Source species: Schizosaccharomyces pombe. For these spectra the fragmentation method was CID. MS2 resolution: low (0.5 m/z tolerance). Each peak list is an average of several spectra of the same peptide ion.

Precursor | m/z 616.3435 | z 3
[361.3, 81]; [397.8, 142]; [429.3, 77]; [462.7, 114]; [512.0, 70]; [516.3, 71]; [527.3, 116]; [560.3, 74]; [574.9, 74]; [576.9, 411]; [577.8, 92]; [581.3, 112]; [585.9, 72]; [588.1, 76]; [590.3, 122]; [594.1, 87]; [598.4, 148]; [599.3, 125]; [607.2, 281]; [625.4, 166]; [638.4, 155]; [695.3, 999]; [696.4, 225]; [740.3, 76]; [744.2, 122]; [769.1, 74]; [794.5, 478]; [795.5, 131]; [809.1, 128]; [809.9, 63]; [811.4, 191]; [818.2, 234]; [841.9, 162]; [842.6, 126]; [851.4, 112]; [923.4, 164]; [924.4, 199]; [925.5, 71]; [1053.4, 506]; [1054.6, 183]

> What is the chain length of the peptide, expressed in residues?
Number of residues: 17.

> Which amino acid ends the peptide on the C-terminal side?
Lysine [K].

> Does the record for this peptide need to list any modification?
Negative.

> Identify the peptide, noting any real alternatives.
{"VLVEALDALEVGNYTIK": 0.99}

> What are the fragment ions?
361.3 is y3 +TIK, 638.4 is y5 +NY, 695.3 is y6 +G, 923.4 is y8 +EV, 818.2 is y15^2, 625.4 is b6, 740.3 is b7 +D, 811.4 is b8 +A, 924.4 is b9 +L, 1053.4 is b10 +E, 527.3 is b10^2, 576.9 is b11^2 +V, 744.2 is b14^2 +GNY, 851.4 is b16^2 +TI, 809.1 is y15-H2O^2, 841.9 is b16-H2O^2, 462.7 is b9^2 or y8^2, 794.5 is y7 or b15^2, 696.4 is y6 13C, 925.5 is b9 13C, 1054.6 is b10 13C

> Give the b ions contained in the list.
b6, b7, b8, b9, b10, b11, b14 and b16.

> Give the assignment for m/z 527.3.
m/z 527.3 represents b10^2, namely the first 10 residues (VLVEALDALE), charge 2+.

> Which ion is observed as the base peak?
The peak at m/z 695.3 belongs to y6, i.e. the last 6 residues (GNYTIK), charge 1+.

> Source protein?
Histidine--tRNA ligase, mitochondrial (hts1, O43011), residues 227 to 243.